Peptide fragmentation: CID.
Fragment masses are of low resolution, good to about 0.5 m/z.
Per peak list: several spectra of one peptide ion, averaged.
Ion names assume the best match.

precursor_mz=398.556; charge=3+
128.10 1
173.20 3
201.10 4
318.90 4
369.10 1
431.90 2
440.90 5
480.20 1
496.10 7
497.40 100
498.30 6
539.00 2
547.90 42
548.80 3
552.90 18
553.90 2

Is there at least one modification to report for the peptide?
None to report.

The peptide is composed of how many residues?
Peptide length = 10 residues.

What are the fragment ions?
y5++ 318.90, y7++ 440.90, y8++ 497.40, y9++ 547.90, b2 201.10, b8++ 496.10, y7-H2O++ 431.90, a2 173.20

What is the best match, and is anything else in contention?
1) VTLEDLYRGK, confident, 99%